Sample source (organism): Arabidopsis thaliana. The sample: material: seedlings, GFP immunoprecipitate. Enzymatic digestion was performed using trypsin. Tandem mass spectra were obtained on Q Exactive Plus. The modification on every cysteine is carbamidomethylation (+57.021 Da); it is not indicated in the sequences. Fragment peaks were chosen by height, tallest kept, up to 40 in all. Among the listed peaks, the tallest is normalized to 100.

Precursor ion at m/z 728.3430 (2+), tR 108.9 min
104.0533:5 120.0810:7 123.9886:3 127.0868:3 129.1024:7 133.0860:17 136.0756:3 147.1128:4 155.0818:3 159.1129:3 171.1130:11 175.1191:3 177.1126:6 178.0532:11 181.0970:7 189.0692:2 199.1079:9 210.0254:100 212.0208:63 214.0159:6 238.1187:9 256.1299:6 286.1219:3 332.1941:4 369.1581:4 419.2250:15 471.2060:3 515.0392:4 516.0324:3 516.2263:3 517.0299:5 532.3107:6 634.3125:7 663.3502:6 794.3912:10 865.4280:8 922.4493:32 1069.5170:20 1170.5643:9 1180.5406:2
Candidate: MGPTFGAMMISGQK (almost certain, 99%)
Mods: none
Molecular formula: C62H102N16O18S3
Bond coverage: 11 of 13
Precursor neutral mass: 1454.671 Da
Residues whose order the peaks leave open: M1-G2, G12-Q13
Fragment annotation: 104.0533 (immonium M), 120.0810 (immonium F), 129.1024 (y_1-H2O), 147.1128 (y_1), 189.0692 (b_2), 238.1187 (internal-GPT-H2O), 256.1299 (internal-GPT), 286.1219 (b_3), 332.1941 (y_3), 369.1581 (b_4-H2O), 419.2250 (y_4), 516.2263 (b_5-H2O), 532.3107 (y_5), 634.3125 (y_12++), 663.3502 (y_6), 794.3912 (y_7), 865.4280 (y_8), 922.4493 (y_9), 1069.5170 (y_10), 1170.5643 (y_11)